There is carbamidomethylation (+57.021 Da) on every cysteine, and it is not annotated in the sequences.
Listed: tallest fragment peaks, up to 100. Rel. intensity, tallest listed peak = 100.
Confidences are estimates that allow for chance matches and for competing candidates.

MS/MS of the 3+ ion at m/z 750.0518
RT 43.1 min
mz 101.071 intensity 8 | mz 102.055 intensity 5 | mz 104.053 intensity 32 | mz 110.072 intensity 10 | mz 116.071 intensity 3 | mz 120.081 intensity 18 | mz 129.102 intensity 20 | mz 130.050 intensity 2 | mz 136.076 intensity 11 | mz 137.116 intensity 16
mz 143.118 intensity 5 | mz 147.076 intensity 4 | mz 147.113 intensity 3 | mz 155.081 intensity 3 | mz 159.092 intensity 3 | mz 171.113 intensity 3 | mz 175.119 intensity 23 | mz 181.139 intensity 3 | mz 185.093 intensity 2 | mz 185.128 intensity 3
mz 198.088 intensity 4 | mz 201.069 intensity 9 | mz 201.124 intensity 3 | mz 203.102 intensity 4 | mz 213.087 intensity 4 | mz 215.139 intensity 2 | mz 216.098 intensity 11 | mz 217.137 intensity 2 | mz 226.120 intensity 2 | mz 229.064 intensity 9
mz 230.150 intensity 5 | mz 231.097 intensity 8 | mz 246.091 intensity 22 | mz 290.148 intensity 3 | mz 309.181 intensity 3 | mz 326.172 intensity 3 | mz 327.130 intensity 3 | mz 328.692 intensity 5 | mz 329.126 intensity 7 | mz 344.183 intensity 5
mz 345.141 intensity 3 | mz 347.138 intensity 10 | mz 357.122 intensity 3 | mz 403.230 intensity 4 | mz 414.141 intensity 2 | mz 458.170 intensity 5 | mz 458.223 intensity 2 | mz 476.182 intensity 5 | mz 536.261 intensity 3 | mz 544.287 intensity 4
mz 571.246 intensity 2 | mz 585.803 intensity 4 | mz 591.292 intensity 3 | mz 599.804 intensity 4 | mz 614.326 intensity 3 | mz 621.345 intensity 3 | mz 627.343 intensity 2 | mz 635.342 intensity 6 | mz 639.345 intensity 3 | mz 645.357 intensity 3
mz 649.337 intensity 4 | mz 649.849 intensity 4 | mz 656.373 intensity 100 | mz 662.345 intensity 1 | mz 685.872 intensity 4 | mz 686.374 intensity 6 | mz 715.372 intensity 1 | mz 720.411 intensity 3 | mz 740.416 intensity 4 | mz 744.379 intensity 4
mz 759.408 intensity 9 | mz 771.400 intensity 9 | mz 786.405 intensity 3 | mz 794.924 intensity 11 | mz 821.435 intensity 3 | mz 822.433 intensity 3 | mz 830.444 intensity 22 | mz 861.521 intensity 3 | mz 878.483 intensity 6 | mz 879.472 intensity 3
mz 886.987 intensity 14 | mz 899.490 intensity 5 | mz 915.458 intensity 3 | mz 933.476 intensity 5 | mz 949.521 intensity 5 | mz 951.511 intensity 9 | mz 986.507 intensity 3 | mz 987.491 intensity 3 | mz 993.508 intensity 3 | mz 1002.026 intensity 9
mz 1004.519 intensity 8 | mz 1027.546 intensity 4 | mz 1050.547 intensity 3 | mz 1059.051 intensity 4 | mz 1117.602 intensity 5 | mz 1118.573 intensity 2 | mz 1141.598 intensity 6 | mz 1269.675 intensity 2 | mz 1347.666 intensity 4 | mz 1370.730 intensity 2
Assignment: MNTELAAFTKNQKDPGVLDR - 0.99
Chemical formula: C96H158N28O32S
Mass error: +0.8 ppm
Share of listed intensity explained: 68%
Protein match: Protein S100-A11 (S100A11, P31949)
Protein positions: 43-62
Neutral mass: 2247.134 Da
Fragment matches: 175.119 y1, 290.148 y2, 403.230 y3, 656.373 y6, 328.692 y6^2, 771.400 y7, 899.490 y8, 1027.546 y9, 1141.598 y10, 635.342 y11^2, 1370.730 y12, 685.872 y12^2, 759.408 y13^2, 794.924 y14^2, 830.444 y15^2, 886.987 y16^2, 951.511 y17^2, 1002.026 y18^2, 1059.051 y19^2, 246.091 b2, 347.138 b3, 476.182 b4, 639.345 y6-NH3, 786.405 y14-NH3^2, 821.435 y15-H2O^2, 993.508 y18-NH3^2, 1050.547 y19-NH3^2, 229.064 b2-NH3, 329.126 b3-H2O, 458.170 b4-H2O, 744.379 parent-NH3^3, 155.081 int(PG), 185.093 int(DP-CO), 185.128 int(LA), 198.088 int(NT-H2O), 203.102 int(TE-CO), 213.087 int(DP), 216.098 int(NT), 230.150 int(TK), 231.097 int(TE), 326.172 int(TEL-H2O), 327.130 int(NTE-H2O), 344.183 int(TEL), 345.141 int(NTE), 458.223 int(NTEL), 101.071 immonium Q, 102.055 immonium E, 104.053 immonium M, 120.081 immonium F, 686.374 y12^2+i

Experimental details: The analysed material came from Homo sapiens. SILAC-labelled cell lysates mixed, limited proteolysis with proteinase K followed by trypsin (double digestion) or trypsin only (single digestion); bottom-up LC-MS/MS on a Q Exactive, three technical injections per biological replicate. Experimental condition: strain: MCF-7; material: cell lysate; method: SILAC, Q Exactive; silac pair: MCF-7 vs MCF-7 control. How were the ions fragmented? By HCD.